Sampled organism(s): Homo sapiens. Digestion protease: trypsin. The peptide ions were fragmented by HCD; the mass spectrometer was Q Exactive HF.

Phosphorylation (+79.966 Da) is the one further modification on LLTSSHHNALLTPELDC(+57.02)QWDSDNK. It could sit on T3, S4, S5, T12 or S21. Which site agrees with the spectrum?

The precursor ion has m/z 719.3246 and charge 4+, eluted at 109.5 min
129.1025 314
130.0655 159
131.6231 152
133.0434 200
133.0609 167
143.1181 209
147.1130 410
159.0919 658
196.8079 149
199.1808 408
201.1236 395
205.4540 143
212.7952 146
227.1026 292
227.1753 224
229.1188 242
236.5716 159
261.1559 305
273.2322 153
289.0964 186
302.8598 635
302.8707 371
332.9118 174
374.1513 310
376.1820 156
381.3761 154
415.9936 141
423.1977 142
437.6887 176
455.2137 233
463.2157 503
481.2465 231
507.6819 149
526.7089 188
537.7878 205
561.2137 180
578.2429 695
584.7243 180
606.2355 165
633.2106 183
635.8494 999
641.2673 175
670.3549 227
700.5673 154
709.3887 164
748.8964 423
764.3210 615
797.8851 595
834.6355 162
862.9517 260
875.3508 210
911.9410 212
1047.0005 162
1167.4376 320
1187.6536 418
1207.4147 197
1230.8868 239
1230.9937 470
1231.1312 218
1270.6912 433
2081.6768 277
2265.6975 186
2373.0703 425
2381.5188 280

Fits T12, not S5: b9++ at 481.2465, b10++ at 537.7878 and b11 at 1187.6536. The signal assigned to b9++ at 481.2465, b10++ at 537.7878 and b11 at 1187.6536 is compatible with T12 and not with S4. What is seen for b9++ at 481.2465, b10++ at 537.7878 and b11 at 1187.6536 fits T12 and does not fit T3. LLTSSHHNALLT(+79.97)PELDC(+57.02)QWDSDNK, with T12 as the site.

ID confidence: firm, 99%
Explained peaks:
- y1-H2O, 129.1025
- imm. C(cam), 133.0434
- y1, 147.1130
- imm. W, 159.0919
- a2, 199.1808
- int LD-CO, 201.1236
- int PE, 227.1026
- b2, 227.1753
- int LD, 229.1188
- y2, 261.1559
- int C(+57.02)Q, 289.0964
- y6-NH3++, 374.1513
- y3, 376.1820
- y7-H2O++, 437.6887
- int PELD, 455.2137
- y4, 463.2157
- b9++, 481.2465
- y8++, 526.7089
- b10++, 537.7878
- y5-NH3, 561.2137
- y5, 578.2429
- b12-H3PO4++, 635.8494
- b14-H3PO4++, 748.8964
- y6, 764.3210
- b14++, 797.8851
- b16-H3PO4++, 862.9517
- y7-NH3, 875.3508
- b16++, 911.9410
- y9, 1167.4376
- b11, 1187.6536
- b12-H3PO4, 1270.6912